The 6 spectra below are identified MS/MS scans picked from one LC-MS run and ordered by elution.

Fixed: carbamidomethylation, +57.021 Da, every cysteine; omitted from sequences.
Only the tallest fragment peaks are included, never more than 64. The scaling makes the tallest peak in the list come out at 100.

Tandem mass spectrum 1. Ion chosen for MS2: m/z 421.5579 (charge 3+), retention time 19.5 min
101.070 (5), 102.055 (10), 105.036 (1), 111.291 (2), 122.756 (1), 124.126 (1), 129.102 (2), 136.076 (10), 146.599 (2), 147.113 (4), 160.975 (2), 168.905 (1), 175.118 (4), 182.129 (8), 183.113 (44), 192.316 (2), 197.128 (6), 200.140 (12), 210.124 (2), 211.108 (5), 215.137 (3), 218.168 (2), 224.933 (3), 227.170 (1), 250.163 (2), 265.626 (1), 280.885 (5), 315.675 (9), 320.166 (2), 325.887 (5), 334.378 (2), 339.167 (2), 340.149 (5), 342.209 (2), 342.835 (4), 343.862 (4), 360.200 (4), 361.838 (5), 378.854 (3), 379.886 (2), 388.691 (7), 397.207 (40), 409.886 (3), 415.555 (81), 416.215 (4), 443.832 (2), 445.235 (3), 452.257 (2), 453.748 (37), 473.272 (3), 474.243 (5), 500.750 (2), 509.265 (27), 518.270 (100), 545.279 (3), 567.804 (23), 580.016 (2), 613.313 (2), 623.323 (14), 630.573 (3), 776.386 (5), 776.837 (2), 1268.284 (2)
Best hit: QVELYRNGQR (99%)
Fragment matches: {"101.07": "a1", "102.06": "imm. E", "136.08": "imm. Y", "175.12": "y1", "200.14": "a2", "210.12": "b2-H2O", "211.11": "b2-NH3", "315.68": "y5²⁺", "339.17": "b3-H2O", "340.15": "b3-NH3", "360.20": "y3", "388.69": "y6-NH3²⁺", "397.21": "y6²⁺", "415.56": "parent-H2O³⁺", "445.24": "y7-NH3²⁺", "453.75": "y7²⁺", "474.24": "y4", "509.27": "y8-H2O²⁺", "518.27": "y8²⁺", "567.80": "y9²⁺", "613.31": "y5-NH3", "776.39": "y6-NH3"}

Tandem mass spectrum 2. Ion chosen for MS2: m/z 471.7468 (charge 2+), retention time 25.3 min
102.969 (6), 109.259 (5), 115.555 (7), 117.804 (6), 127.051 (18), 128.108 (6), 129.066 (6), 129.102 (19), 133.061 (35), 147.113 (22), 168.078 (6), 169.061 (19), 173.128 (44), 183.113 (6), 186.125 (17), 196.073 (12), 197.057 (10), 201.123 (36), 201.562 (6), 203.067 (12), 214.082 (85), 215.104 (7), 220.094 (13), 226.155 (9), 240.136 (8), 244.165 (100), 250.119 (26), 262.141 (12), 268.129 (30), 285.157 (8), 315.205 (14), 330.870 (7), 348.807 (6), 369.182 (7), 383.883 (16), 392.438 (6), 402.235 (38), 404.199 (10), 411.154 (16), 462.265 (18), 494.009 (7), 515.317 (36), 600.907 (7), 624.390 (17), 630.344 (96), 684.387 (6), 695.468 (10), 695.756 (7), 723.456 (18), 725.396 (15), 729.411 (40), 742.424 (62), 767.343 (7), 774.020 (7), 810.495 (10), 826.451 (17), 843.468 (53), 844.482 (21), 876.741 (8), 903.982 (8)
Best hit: (+42.01)-GNVDISAPK (99%)
Fragment matches: {"129.10": "y1-H2O", "147.11": "y1", "173.13": "int. IS-CO", "183.11": "int. IS-H2O", "196.07": "b2-H2O", "197.06": "b2-NH3", "201.12": "int. IS", "214.08": "b2", "215.10": "int. VD", "226.16": "y2-H2O", "244.17": "y2", "285.16": "a3", "315.21": "y3", "402.24": "y4", "411.15": "b4-NH3", "515.32": "y5", "630.34": "y6", "729.41": "y7", "843.47": "y8"}

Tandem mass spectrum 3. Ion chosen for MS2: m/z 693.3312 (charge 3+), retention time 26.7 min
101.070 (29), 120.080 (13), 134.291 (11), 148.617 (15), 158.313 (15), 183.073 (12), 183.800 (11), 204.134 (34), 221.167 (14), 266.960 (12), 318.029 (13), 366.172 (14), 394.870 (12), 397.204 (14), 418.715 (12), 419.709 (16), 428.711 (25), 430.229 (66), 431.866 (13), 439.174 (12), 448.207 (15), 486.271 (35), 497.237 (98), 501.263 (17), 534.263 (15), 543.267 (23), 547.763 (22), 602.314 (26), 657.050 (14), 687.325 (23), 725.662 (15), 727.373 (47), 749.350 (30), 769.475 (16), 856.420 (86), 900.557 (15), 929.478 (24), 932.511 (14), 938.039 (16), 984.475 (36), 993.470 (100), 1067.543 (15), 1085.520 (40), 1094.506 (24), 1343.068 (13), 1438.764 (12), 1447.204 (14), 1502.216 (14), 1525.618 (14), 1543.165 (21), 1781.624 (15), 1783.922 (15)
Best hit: LRESPGSEQTPFM(+15.99)TAPEGK (99%)
Fragment matches: {"101.07": "imm. Q", "120.08": "imm. F", "204.13": "y2", "366.17": "y7-H2O²⁺", "419.71": "b8-H2O²⁺", "428.71": "b8²⁺", "430.23": "y4", "486.27": "b4", "497.24": "y9²⁺", "501.26": "y5", "534.26": "b10-H2O²⁺", "543.27": "b10²⁺", "547.76": "y10²⁺", "602.31": "y6", "687.33": "parent-H2O³⁺", "727.37": "b7", "749.35": "y7", "856.42": "b8", "929.48": "y9-CH4SO", "984.48": "b9", "993.47": "y9", "1085.52": "b10"}

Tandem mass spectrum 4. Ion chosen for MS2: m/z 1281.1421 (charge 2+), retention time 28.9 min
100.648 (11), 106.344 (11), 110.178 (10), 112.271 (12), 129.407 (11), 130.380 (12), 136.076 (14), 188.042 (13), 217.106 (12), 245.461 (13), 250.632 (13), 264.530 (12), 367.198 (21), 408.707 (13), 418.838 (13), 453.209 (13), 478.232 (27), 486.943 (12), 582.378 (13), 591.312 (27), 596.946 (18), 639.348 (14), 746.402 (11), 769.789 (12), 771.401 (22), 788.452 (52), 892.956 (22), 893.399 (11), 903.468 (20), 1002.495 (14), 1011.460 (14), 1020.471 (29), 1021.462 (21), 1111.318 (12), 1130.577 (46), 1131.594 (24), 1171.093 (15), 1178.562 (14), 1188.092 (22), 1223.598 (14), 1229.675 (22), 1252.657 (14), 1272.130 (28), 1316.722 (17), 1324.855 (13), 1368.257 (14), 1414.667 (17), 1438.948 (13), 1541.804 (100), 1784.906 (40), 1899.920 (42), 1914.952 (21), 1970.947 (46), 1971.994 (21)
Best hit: VSYQLADGGEPQSVQVDGQARTQK (90%)
Fragment matches: {"136.08": "imm. Y", "478.23": "b4", "591.31": "b5", "639.35": "int. PQSVQV", "771.40": "y14²⁺", "788.45": "y7", "892.96": "y17²⁺", "903.47": "y8", "1020.47": "b10", "1130.58": "y10", "1188.09": "y22²⁺", "1229.68": "y11", "1272.13": "parent-H2O²⁺", "1414.67": "b14-NH3", "1541.80": "y14", "1784.91": "y17", "1899.92": "y18", "1970.95": "y19"}

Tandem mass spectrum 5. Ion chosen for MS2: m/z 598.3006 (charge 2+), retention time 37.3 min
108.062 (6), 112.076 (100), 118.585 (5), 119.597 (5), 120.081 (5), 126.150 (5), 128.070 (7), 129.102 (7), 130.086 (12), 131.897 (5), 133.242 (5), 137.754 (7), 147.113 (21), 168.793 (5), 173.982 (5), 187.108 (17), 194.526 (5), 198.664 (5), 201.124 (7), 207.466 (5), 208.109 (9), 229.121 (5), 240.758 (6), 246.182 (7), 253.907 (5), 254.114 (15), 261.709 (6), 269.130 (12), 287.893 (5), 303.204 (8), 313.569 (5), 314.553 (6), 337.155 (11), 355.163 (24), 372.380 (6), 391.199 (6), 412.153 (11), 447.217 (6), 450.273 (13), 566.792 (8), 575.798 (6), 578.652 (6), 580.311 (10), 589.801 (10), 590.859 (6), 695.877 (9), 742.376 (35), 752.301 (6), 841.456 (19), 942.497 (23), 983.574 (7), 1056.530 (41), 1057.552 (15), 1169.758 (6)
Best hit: (+42.01)-PNTVYEFGVK (99%)
Fragment matches: {"112.08": "a1", "120.08": "imm. F", "129.10": "y1-H2O", "130.09": "y1-NH3", "147.11": "y1", "201.12": "int. TV", "246.18": "y2", "254.11": "b2", "303.20": "y3", "337.16": "b3-H2O", "355.16": "b3", "450.27": "y4", "742.38": "y6", "841.46": "y7", "942.50": "y8"}

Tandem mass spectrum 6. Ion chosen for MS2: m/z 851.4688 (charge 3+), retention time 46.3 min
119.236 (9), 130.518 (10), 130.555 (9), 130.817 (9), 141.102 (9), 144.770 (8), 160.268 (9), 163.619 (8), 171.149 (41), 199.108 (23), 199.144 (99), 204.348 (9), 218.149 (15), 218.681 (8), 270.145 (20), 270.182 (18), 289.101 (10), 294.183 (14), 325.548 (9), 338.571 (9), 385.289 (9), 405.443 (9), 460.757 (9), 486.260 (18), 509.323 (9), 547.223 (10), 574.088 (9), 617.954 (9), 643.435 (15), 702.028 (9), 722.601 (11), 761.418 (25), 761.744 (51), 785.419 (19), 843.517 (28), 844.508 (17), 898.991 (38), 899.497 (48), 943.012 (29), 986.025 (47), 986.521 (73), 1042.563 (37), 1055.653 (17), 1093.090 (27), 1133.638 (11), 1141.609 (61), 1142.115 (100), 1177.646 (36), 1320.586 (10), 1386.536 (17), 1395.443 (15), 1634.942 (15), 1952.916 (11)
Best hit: VVAPTISSPVCQEQLVEAGRLVAK via the M+1 peak (90%)
Fragment matches: {"171.15": "a2", "199.14": "b2", "218.15": "y2", "270.15": "int. APT", "270.18": "b3", "486.26": "int. PTISS", "643.44": "y6", "761.42": "y21³⁺", "843.52": "y8", "898.99": "y16²⁺", "899.50": "y16²⁺ iso1", "986.03": "y18²⁺", "986.52": "y18²⁺ iso1", "1042.56": "y19²⁺", "1055.65": "y10", "1093.09": "y20²⁺", "1141.61": "y21²⁺", "1142.12": "y21²⁺ iso1"}

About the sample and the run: The sample comes from Homo sapiens. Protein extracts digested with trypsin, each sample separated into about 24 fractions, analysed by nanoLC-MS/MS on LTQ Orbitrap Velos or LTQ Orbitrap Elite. Digestion enzyme: trypsin. The technique used to fragment the peptides was HCD.